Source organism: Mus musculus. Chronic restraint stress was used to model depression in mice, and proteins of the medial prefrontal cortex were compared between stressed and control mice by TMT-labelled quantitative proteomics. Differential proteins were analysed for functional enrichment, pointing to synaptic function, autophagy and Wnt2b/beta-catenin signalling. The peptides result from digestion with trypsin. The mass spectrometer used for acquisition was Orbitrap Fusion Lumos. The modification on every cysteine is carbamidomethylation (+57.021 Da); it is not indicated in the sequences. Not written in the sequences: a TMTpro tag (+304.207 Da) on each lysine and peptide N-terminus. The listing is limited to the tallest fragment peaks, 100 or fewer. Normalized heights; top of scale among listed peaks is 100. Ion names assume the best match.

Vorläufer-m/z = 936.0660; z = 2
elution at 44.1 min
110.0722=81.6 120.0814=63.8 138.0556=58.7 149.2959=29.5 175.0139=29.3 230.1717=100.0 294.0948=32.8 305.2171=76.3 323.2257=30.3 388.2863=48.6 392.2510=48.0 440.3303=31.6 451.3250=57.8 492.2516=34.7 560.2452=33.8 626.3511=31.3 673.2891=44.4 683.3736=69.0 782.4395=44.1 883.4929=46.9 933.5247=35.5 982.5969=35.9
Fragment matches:
b1+: 392.2510
b3+: 626.3511
b4+: 683.3736
b5+: 782.4395
b6+: 883.4929
intact tag: 305.2171
Proposed peptide: SYAGVTVIDKPL (prob. 90%)
Molecular formula: C74[13C]14H145N15[15N]4O24; Mass error: +6.1 ppm; Intensity explained: 30%; Cleavages seen: 5 of 11; Observed mass: 1870.117 Da; Order not shown by the fragments: Y2-A3, V7-L12